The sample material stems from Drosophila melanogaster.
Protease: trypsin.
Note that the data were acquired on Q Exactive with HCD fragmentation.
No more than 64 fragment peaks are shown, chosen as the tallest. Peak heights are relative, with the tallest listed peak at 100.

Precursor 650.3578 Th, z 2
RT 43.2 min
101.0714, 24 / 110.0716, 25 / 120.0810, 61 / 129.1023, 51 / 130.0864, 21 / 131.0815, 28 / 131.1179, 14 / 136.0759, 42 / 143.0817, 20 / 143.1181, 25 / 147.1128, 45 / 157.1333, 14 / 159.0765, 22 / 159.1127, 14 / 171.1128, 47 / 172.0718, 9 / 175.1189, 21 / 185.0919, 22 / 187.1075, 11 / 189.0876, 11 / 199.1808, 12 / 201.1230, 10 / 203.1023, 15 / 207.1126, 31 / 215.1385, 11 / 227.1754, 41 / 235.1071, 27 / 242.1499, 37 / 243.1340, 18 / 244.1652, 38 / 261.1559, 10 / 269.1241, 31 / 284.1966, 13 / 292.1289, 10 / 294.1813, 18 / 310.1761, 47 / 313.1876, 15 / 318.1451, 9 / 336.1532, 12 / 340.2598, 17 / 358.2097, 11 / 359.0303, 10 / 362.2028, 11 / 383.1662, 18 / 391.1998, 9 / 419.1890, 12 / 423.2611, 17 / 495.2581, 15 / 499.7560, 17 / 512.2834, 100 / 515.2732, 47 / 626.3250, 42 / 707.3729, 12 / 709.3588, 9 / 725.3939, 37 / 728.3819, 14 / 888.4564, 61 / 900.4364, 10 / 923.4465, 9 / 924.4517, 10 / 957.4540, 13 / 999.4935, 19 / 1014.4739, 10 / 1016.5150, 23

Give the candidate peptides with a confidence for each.
VAIQYVNPGNPK (99%)

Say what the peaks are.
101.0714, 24 Imm-Q / 110.0716, 25 n/a / 120.0810, 61 n/a / 129.1023, 51 y1-H2O / 130.0864, 21 y1-NH3 / 131.0815, 28 n/a / 131.1179, 14 n/a / 136.0759, 42 Imm-Y / 143.0817, 20 n/a / 143.1181, 25 a2 / 147.1128, 45 y1 / 157.1333, 14 n/a / 159.0765, 22 n/a / 159.1127, 14 n/a / 171.1128, 47 b2 / 172.0718, 9 n/a / 175.1189, 21 n/a / 185.0919, 22 n/a / 187.1075, 11 n/a / 189.0876, 11 n/a / 199.1808, 12 n/a / 201.1230, 10 n/a / 203.1023, 15 n/a / 207.1126, 31 n/a / 215.1385, 11 n/a / 227.1754, 41 n/a / 235.1071, 27 n/a / 242.1499, 37 n/a / 243.1340, 18 n/a / 244.1652, 38 y2 / 261.1559, 10 n/a / 269.1241, 31 int(NPG) / 284.1966, 13 b3 / 292.1289, 10 n/a / 294.1813, 18 n/a / 310.1761, 47 n/a / 313.1876, 15 int(AIQ) / 318.1451, 9 n/a / 336.1532, 12 n/a / 340.2598, 17 n/a / 358.2097, 11 y3 / 359.0303, 10 n/a / 362.2028, 11 n/a / 383.1662, 18 int(NPGN) / 391.1998, 9 int(QYV) / 419.1890, 12 n/a / 423.2611, 17 n/a / 495.2581, 15 y5-NH3 / 499.7560, 17 n/a / 512.2834, 100 y5 / 515.2732, 47 n/a / 626.3250, 42 y6 / 707.3729, 12 n/a / 709.3588, 9 n/a / 725.3939, 37 y7 / 728.3819, 14 n/a / 888.4564, 61 y8 / 900.4364, 10 n/a / 923.4465, 9 n/a / 924.4517, 10 n/a / 957.4540, 13 n/a / 999.4935, 19 y9-NH3 / 1014.4739, 10 n/a / 1016.5150, 23 y9

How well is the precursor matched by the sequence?
Calc. m/z 650.3564, error +2.1 ppm.